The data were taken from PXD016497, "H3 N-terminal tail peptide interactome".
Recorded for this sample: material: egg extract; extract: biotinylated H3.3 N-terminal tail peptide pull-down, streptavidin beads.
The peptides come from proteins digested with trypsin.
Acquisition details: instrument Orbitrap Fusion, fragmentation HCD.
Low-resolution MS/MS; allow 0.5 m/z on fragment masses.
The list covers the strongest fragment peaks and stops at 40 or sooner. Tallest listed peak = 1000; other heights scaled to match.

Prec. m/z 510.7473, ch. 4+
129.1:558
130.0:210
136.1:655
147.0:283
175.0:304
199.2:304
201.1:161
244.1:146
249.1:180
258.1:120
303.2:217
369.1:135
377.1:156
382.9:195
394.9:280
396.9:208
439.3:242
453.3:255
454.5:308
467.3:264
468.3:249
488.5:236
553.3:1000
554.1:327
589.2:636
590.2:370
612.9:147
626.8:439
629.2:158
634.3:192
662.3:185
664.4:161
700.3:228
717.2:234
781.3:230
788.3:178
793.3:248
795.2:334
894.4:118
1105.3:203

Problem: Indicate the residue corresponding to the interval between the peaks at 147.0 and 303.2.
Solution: The spacing comes out at 156.2. That corresponds to arginine (R), residue mass 156.1.

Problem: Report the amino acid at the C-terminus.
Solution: Residue: lysine (K).

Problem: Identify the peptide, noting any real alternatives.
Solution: GDYHRYLAEFAQGNDRK
ID confidence: 99%

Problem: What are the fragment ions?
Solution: 129.1 y1-H2O, 136.1 imm(Y), 147.0 y1, 303.2 y2, 369.1 b9^3, 394.9 y7^2, 396.9 b6^2, 453.3 b7^2, 488.5 b8^2, 553.3 b9^2, 589.2 y5, 626.8 b10^2, 629.2 b5, 662.3 b11^2, 700.3 y6-NH3, 717.2 y6, 788.3 y7, 1105.3 b9

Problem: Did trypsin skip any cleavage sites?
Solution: 2 skipped, after R5 and R16.

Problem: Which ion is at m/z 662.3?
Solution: m/z: 662.3 | Ion: b11^2 | Description: the first 11 residues (GDYHRYLAEFA), charge 2+

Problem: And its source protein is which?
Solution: 14-3-3 protein epsilon (ywhae.S, O57468), residues 126 to 142 (shared; other genes: 2).

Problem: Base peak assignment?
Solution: It is b9^2 at m/z 553.3: the first 9 residues (GDYHRYLAE), charge 2+.